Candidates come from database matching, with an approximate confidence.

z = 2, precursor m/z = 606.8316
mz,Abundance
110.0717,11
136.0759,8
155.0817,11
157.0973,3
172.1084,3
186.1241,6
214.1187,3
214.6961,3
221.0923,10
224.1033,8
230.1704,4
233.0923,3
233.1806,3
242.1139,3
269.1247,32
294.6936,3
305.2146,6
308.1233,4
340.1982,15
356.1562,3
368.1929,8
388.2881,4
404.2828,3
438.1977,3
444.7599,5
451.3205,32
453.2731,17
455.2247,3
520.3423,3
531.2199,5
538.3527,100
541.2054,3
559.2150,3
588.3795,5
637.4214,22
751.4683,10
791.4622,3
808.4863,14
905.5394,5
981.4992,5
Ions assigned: 451.3205 y1, 538.3527 y2, 637.4214 y3, 751.4683 y4, 808.4863 y5, 905.5394 y6, 453.2731 y6++, 221.0923 b2, 308.1233 b3, 520.3423 y2-H2O, 791.4622 y5-NH3, 444.7599 y6-NH3++, 559.2150 b6-NH3, 155.0817 internal-PG, 186.1241 internal-NV-CO, 214.1187 internal-NV, 224.1033 internal-GSP-H2O, 242.1139 internal-GSP, 269.1247 internal-PGN, 356.1562 internal-SPGN, 368.1929 internal-PGNV, 455.2247 internal-PGNVS, 136.0759 imm Y, 305.2146 intact tag
Best hit: YGSPGNVSK[+304.2071]
Conf.: secure, 99%
Modifications: a TMTpro tag on K9
Molecular formula: C47[13C]7H86N12[15N]2O17
Calculated mass: 1211.6471 Da
Error: +1.3 ppm
Bonds covered: 7 of 8
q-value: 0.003
Protein match: Importin-7 (IPO7, O95373)
Neutral mass: 1211.649 Da

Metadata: The biological material was derived from Homo sapiens. Sample conditions: material: cells; health: childhood B cell precursor acute lymphoblastic leukemia; extract: soluble protein after heat treatment; fraction: 55. Peptides were produced with trypsin as the protease. Instrument = Q Exactive HF; fragmentation = HCD.